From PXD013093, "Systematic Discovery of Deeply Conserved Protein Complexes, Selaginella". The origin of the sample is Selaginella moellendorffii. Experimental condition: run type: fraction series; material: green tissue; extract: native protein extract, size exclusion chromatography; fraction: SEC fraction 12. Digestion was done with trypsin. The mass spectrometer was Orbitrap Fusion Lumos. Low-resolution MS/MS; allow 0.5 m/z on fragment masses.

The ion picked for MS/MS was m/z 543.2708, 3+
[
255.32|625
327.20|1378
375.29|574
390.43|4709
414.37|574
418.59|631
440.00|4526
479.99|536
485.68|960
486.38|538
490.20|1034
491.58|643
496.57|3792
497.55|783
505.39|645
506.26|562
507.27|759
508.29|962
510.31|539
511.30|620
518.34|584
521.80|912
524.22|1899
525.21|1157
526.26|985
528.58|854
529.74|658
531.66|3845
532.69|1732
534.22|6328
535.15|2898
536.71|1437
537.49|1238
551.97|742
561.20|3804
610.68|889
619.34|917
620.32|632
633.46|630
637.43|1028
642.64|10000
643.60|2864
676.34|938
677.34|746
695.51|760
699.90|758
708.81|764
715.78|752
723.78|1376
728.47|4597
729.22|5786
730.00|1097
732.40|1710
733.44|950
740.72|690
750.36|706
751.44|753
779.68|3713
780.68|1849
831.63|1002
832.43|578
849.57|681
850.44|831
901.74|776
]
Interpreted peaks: y3+ +IDK = 375.29 | y7+ = 779.68 | y7++ = 390.43 | y8++ +V = 440.00 | y9++ +I = 496.57 | y10++ +E = 561.20 | y11++ +Y = 642.64 | y12++ +D = 699.90 | y13++ +G = 728.47 | b5+ = 508.29 | b7+ +EI = 750.36 | b4-H2O+ = 327.20 | b5-H2O+ = 490.20 | b14-H2O++ or b7-H2O+ = 732.40 | y7+ isotope = 780.68
Candidate: GDGDYEIVPGLHIDK
Probability correct: 0.99
Other possibilities: none in contention
Formula: C72H110N18O25 | Calculated mass: 1626.7890 Da | Intensity explained: 43% | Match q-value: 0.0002 | Precursor neutral mass: 1626.791 Da | Order not shown by the fragments: G1-D2, P9-H12, I13-K15